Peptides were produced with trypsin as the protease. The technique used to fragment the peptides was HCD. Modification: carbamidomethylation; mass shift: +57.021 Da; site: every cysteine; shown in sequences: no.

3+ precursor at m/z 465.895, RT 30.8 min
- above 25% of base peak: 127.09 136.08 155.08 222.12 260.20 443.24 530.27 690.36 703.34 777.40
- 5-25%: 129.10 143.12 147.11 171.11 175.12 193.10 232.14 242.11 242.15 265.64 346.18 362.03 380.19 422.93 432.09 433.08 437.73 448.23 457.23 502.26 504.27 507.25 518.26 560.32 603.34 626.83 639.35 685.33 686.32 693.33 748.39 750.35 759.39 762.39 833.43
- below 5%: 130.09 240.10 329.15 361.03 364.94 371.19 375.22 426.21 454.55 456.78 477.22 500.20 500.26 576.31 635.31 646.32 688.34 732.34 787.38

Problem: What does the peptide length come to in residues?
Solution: Residues: 12.

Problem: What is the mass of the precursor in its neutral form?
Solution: Using (m/z − 1.00728) × 3, the mass is 1394.663 Da.

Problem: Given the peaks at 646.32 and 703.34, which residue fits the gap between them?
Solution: Taking the difference yields 57.02, in agreement with glycine (G), residue mass 57.02.

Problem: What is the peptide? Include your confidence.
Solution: KM(+15.99)LEQGYSPNGR - near certain, 99%

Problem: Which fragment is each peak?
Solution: [(175.12, "y1 +R"), (232.14, "y2 +G"), (346.18, "y3 +N"), (443.24, "y4 +P"), (222.12, "y4^2+"), (530.27, "y5 +S"), (265.64, "y5^2+"), (693.33, "y6 +Y"), (750.35, "y7 +G"), (518.26, "b4"), (646.32, "b5 +Q"), (703.34, "b6 +G"), (477.22, "b8^2+ +YS"), (426.21, "y4-NH3"), (732.34, "y7-H2O"), (639.35, "b6-CH4SO"), (685.33, "b6-H2O"), (686.32, "b6-NH3"), (371.19, "LEQ internal"), (136.08, "Imm-Y")]

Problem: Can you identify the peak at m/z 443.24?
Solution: The peak at m/z 443.24 is y4: the last 4 residues (PNGR), charge 1+.

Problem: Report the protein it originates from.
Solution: Ankyrin repeat and SOCS box protein 7 (ASB7, Q9H672), residues 32 to 43.

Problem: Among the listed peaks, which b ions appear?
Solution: b4, b5, b6 and b8.